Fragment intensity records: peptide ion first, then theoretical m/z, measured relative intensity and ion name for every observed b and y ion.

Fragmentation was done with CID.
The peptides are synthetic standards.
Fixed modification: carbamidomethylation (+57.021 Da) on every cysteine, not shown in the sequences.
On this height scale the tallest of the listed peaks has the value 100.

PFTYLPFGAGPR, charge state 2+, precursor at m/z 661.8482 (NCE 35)
    245.128 (6.0) <b2>
    329.193 (3.0) <y3>
    346.176 (8.0) <b3>
    457.252 (3.0) <y5>
    509.239 (10.0) <b4>
    604.320 (17.0) <y6>
    622.324 (29.0) <b5>
    701.373 (100.0) <y7>
    719.376 (1.0) <b6>
    814.457 (22.0) <y8>
    866.445 (1.0) <b7>
    977.520 (13.0) <y9>
    994.503 (2.0) <b9>
    1078.568 (26.0) <y10>
    1225.636 (2.0) <y11>

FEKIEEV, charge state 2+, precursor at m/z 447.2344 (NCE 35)
    247.129 (13.0) <y2>
    259.652 (2.0) <b4^2>
    277.118 (44.0) <b2>
    324.174 (2.0) <b5^2>
    373.700 (4.0) <y6^2>
    376.171 (4.0) <y3>
    388.695 (62.0) <b6^2>
    405.213 (5.0) <b3>
    489.255 (5.0) <y4>
    518.297 (11.0) <b4>
    617.350 (100.0) <y5>
    647.340 (41.0) <b5>
    746.393 (14.0) <y6>
    776.383 (91.0) <b6>

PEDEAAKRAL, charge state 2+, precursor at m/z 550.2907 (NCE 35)
    203.139 (4.0) <y2>
    227.103 (36.0) <b2>
    315.208 (7.0) <y6^2>
    342.130 (64.0) <b3>
    359.240 (32.0) <y3>
    371.174 (14.0) <b7^2>
    379.730 (10.0) <y7^2>
    437.243 (88.0) <y8^2>
    449.225 (51.0) <b8^2>
    471.172 (59.0) <b4>
    484.743 (53.0) <b9^2>
    487.335 (49.0) <y4>
    501.764 (45.0) <y9^2>
    542.209 (100.0) <b5>
    558.372 (51.0) <y5>
    613.246 (17.0) <b6>
    629.409 (55.0) <y6>
    741.341 (13.0) <b7>
    758.452 (54.0) <y7>
    873.479 (79.0) <y8>
    897.442 (3.0) <b8>
    1002.521 (14.0) <y9>

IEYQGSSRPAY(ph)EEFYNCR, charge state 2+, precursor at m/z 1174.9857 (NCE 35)
    335.150 (3.0) <y2>
    449.193 (14.0) <y3>
    534.256 (2.0) <b4>
    591.277 (1.0) <b5>
    612.256 (28.0) <y4>
    666.242 (1.0) <y9^2>
    678.309 (2.0) <b6>
    714.768 (1.0) <y10^2>
    759.324 (57.0) <y5>
    792.819 (4.0) <y11^2>
    836.335 (13.0) <y12^2>
    869.361 (1.0) <b14^2>
    879.851 (7.0) <y13^2>
    888.367 (35.0) <y6>
    908.361 (30.0) <y14^2>
    921.442 (74.0) <b8>
    1017.409 (18.0) <y7>
    1018.495 (6.0) <b9>
    1053.922 (41.0) <y16^2>
    1089.532 (10.0) <b10>
    1118.444 (100.0) <y17^2>
    1260.439 (7.0) <y8>
    1331.476 (11.0) <y9>
    1332.562 (13.0) <b11>
    1428.529 (84.0) <y10>
    1461.605 (12.0) <b12>
    1584.630 (4.0) <y11>
    1590.647 (23.0) <b13>
    1671.662 (2.0) <y12>
    1737.716 (7.0) <b14>
    1900.779 (8.0) <b15>

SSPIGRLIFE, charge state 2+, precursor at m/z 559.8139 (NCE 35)
    295.129 (17.0) <y2>
    385.208 (2.0) <b4>
    472.782 (100.0) <y8^2>
    486.287 (7.0) <b9^2>
    516.298 (1.0) <y9^2>
    711.415 (2.0) <b7>
    734.420 (6.0) <y6>
    824.499 (22.0) <b8>
    847.504 (1.0) <y7>
    944.556 (3.0) <y8>
    971.567 (5.0) <b9>